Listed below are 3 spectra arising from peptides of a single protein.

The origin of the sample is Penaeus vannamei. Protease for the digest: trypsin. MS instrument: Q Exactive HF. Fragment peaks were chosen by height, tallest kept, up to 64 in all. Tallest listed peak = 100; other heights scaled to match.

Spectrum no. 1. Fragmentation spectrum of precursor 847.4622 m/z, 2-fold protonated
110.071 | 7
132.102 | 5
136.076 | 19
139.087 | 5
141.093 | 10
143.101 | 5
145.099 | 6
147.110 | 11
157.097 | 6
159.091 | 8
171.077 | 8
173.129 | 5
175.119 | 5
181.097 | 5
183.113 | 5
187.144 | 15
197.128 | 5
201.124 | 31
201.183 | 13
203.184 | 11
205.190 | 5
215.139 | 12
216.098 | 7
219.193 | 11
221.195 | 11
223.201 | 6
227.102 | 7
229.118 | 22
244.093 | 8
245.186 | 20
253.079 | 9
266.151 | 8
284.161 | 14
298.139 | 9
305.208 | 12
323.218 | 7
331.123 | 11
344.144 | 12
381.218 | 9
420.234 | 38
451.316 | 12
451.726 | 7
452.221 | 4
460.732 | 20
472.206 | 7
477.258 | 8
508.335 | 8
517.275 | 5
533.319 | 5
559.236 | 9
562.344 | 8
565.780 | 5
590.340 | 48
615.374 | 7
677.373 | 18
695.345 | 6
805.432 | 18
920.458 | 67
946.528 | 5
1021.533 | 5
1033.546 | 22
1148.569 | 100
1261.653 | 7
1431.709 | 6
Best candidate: [+304.2054]-DGLSQDIDISTLI (confidence 0.99)
Peak assignments:
132.102,y1
173.129,LS-CO internal
183.113,LS-H2O internal
187.144,TL-CO internal
197.128,TL-H2O internal
201.124,LS internal
215.139,TL internal
216.098,SQ internal
229.118,DI internal
244.093,QD internal
245.186,y2
331.123,SQD internal
344.144,DID internal
420.234,b1
477.258,b2
562.344,a3
590.340,b3
677.373,b4
805.432,b5
920.458,b6
1033.546,b7
1148.569,b8
1261.653,b9
1431.709,b11-H2O

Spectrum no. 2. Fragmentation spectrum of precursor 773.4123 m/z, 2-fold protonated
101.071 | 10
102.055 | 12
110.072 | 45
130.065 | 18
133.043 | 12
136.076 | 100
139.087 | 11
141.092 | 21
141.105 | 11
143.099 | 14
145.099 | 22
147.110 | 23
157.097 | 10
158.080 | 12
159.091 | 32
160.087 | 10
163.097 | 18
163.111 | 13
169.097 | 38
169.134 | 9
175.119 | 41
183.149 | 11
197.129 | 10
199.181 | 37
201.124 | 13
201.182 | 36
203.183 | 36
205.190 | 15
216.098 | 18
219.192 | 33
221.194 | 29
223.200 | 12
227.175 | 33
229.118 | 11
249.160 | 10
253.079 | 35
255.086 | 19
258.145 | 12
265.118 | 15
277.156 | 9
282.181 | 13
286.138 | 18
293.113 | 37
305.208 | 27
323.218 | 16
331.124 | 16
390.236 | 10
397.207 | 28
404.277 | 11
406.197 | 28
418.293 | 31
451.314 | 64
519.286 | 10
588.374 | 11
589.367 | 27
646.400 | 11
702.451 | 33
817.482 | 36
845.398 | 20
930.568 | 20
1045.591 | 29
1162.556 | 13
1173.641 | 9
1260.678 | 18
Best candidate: DGLSQDIDISTLIR (confidence 0.99)
Peak assignments:
101.071,imm(Q)
175.119,y1
258.145,a3
286.138,b3
589.367,y5
702.451,y6
817.482,y7
930.568,y8
1045.591,y9
1173.641,y10
1260.678,y11

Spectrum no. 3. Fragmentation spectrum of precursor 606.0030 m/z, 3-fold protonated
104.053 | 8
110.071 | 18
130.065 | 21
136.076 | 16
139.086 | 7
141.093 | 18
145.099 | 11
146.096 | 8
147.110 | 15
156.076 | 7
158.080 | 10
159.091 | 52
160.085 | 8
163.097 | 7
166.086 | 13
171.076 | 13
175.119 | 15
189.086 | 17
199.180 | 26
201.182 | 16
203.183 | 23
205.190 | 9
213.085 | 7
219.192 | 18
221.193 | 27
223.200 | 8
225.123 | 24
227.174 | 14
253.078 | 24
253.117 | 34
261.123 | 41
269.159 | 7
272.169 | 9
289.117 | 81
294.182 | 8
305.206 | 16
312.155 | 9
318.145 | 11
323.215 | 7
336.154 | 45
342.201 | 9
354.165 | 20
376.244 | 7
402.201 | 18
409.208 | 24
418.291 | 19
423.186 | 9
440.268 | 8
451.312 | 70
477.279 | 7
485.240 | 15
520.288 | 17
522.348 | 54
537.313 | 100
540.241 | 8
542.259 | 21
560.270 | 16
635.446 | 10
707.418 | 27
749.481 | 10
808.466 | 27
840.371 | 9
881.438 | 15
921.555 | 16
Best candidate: ILDPPVDMWNLAK[+304.2054] (confidence 0.99)
Peak assignments:
104.053,imm(M)
159.091,imm(W)
199.180,a2
227.174,b2
294.182,PPV internal
312.155,PVD internal
342.201,b3
409.208,DPPV internal
451.312,y1
522.348,y2
635.446,y3
749.481,y4
881.438,b8

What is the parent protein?
Variable lymphocyte receptor C (C7M84_002343, A0A423TR60).

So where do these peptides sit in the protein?
ILDPPVDMWNLAK (463-475), DGLSQDIDISTLI (625-637), DGLSQDIDISTLIR (625-638).

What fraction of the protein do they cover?
27 of 652 residues; coverage 4%.